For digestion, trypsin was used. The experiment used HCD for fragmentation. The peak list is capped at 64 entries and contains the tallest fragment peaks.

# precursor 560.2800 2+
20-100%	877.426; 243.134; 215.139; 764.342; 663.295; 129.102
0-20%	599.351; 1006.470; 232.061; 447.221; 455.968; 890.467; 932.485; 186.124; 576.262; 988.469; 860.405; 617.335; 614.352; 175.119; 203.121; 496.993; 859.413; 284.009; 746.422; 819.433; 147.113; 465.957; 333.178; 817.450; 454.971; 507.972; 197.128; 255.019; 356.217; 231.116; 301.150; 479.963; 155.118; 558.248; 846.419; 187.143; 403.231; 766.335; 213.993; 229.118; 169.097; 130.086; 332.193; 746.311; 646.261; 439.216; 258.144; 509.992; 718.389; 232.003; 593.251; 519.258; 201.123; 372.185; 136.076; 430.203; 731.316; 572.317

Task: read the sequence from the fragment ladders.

Taking the precursor at m/z 560.2800 with its charge of 2+, we get a neutral mass of 1118.545 Da.

y ladder from the C-terminus, baseline water + proton = 19.018:
y1 147.113: +128.095 = K
y? 333.178: +186.065 = a gap that may be W, or A + D, or E + G (this step gives no order)
y? 447.221: +114.043 = N
y? 576.262: +129.041 = E
y? 663.295: +87.033 = S
y? 764.342: +101.047 = T
y? 877.426: +113.084 = L/I
y? 1006.470: +129.044 = E
Delta (MH+ - last y): 113.08 = L/I

b ladder (N-terminus first), start = proton (1.007):
b2 243.134: +242.127 = a gap that may be E + L/I, or K + N (this step gives no order)
b3 356.217: +113.083 = L/I

So far the sequence reads LELTSEN(186.065 Da)K, with masses in place of the unread parts. Any L could be I.

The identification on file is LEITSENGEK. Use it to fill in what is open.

186.065 Da is GE, whose residues add up to 186.064.
Total: 1118.546 Da calculated, 1118.545 Da from the precursor.

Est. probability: 0.99
Fragment matches: {"y1": 147.113, "y3": 333.178, "y4": 447.221, "y5": 576.262, "y6": 663.295, "y7": 764.342, "y8": 877.426, "y8²⁺": 439.216, "y9": 1006.470, "b2": 243.134, "b3": 356.217, "y1-H2O": 129.102, "y1-NH3": 130.086, "y2-H2O": 258.144, "y5-H2O": 558.248, "y6-NH3": 646.261, "y8-H2O": 859.413, "y8-NH3": 860.405, "a2": 215.139}